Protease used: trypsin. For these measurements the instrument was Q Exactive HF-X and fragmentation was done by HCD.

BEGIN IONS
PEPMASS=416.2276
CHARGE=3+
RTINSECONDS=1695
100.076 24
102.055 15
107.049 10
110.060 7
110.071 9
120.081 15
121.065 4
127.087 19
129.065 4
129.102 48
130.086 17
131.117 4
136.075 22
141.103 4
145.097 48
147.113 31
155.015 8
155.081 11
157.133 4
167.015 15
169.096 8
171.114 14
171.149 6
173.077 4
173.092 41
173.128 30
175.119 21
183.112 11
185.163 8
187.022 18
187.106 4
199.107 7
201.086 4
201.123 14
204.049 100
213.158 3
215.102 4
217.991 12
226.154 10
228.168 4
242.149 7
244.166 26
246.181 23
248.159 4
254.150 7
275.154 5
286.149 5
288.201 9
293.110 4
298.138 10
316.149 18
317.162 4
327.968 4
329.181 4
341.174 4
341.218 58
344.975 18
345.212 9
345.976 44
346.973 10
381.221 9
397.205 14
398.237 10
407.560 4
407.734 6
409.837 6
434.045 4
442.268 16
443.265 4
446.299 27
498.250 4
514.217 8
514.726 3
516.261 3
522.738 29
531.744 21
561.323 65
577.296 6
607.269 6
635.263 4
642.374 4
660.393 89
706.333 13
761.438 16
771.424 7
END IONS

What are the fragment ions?
Imm-E: 102.055
y1-H2O: 129.102
y1-NH3: 130.086
Imm-Y: 136.075
y1: 147.113
y3++: 171.114
b4-NH3++: 199.107
y2-H2O: 226.154
b2: 228.168
y2: 244.166
y3: 341.218
b4-NH3: 397.205
y4: 442.268
b5: 577.296
b6: 706.333

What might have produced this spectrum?
VKGEYEVTPPK (very strong)
Probably co-isolated: ATVDTVVK/2 at m/z 416.74, with b2 173.092, y2 246.181, y4 446.299, y5 561.323, y6 660.393, y7 761.438